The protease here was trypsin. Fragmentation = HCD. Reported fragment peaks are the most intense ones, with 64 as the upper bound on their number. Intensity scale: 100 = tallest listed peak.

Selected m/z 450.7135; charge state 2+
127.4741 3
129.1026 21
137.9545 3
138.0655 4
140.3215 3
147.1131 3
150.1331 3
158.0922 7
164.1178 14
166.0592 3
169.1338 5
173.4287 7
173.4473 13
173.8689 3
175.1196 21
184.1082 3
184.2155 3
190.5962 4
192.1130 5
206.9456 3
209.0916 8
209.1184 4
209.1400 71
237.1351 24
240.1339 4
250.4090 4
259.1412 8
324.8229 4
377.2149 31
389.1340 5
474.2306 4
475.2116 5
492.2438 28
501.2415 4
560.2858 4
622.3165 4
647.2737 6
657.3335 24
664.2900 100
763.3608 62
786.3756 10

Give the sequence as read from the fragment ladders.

Since the precursor at m/z 450.7135 has charge 2+, its neutral mass is 899.412 Da.

Stepping through the y ions from the C-terminus, beginning from water plus a proton (19.018):
y1 175.1196: +156.1018 = R
y3 377.2149: +202.0953 = a gap that could be A + M, or T + T
y4 492.2438: +115.0289 = D
y6 664.2900: +172.0462 = a gap that could be D + G
y7 763.3608: +99.0708 = V
What remains between the final y ion and the whole peptide (MH+)? 137.06 = H

That gives HV(172.0462 Da)D(202.0953 Da)R; these steps do not settle the rest.

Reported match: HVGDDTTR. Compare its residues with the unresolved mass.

Gap 172.0462 -> GD (172.048)
Gap 202.0953 -> TT (202.095)
Peptide mass: 899.410 Da (calculated).

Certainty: 0.99
Peaks accounted for: y1+ +R (175.1196), y3+ +TT (377.2149), y4+ +D (492.2438), y6+ +GD (664.2900), y7+ +V (763.3608), b2+ +HV (237.1351), y1-NH3+ (158.0922), y2-NH3+ (259.1412), y4-H2O+ (474.2306), y4-NH3+ (475.2116), a2+ (209.1400), internal GDDT (389.1340)